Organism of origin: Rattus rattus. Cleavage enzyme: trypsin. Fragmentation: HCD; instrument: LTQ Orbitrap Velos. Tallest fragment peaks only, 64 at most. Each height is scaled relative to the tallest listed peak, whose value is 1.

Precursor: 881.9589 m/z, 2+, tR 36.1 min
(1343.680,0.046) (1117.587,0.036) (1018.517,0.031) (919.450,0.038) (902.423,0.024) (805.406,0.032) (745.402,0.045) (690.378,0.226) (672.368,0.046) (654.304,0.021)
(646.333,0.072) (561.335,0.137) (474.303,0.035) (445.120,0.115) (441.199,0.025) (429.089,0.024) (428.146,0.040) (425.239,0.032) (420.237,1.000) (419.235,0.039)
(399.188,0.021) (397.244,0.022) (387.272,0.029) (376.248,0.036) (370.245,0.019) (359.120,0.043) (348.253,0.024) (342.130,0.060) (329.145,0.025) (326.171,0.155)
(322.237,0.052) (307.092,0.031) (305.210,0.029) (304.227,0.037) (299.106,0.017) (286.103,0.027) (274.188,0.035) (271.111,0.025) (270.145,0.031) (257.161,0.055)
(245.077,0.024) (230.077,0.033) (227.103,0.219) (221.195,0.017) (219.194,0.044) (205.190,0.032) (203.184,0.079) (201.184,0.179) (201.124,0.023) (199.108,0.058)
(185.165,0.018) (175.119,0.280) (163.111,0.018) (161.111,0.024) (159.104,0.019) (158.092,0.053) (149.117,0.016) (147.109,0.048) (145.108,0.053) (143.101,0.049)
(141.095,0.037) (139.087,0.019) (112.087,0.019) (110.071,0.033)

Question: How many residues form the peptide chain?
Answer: Number of residues: 13.

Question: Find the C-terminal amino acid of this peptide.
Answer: Residue: arginine (R).

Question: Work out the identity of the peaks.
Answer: 175.12 [y1], 274.19 [y2], 387.27 [y3], 474.30 [y4], 561.34 [y5], 690.38 [y6], 805.41 [y7], 919.45 [y8], 1018.52 [y9], 1117.59 [y10], 1343.68 [y12], 420.24 [b1], 646.33 [b3], 745.40 [b4], 158.09 [y1-NH3], 257.16 [y2-NH3], 370.25 [y3-NH3], 902.42 [y8-NH3], 199.11 [int(PE-CO)], 201.12 [int(SL)], 227.10 [int(PE)], 230.08 [int(ND)], 245.08 [int(DE)], 326.17 [int(PEV)], 329.15 [int(VND)], 359.12 [int(NDE)], 425.24 [int(PEVV)], 654.30 [int(PEVVND)], 112.09 [Imm-R-NH3], 305.21 [intact tag]

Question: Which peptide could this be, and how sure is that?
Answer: [iTRAQ8plex]-DPEVVNDESSLVR
Confidence: almost certain, 99%
Competing matches: nothing close